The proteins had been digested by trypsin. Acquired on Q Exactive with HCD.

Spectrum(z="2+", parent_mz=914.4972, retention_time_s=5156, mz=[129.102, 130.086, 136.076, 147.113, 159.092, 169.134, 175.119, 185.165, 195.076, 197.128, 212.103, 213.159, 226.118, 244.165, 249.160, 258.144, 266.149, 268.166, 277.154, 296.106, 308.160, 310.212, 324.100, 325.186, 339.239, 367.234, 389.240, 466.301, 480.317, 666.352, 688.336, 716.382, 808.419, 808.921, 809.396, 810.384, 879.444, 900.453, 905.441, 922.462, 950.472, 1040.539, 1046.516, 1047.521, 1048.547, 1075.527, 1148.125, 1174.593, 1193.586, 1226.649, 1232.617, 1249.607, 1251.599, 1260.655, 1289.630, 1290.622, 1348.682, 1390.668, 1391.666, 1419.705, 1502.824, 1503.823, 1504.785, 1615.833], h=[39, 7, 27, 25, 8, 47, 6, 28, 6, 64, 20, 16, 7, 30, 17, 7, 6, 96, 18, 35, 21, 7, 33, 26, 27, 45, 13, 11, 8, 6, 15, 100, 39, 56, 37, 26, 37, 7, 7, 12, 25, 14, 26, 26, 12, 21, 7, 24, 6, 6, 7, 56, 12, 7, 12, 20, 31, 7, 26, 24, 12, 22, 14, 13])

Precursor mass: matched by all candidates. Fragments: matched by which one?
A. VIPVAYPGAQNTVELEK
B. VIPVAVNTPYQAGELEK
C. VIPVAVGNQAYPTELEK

(C)

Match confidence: 99%
Peak assignments: y1-H2O = 129.102, y1-NH3 = 130.086, immonium Y = 136.076, y1 = 147.113, a2 = 185.165, b2 = 213.159, y2-H2O = 258.144, int(PVA) = 268.166, b3 = 310.212, int(PVAV) = 367.234, y3 = 389.240, b5 = 480.317, y6 = 716.382, y15++ = 808.419, y15++ 13C = 808.921, y7 = 879.444, y11 = 1249.607, y12 = 1348.682, y13 = 1419.705, y15 = 1615.833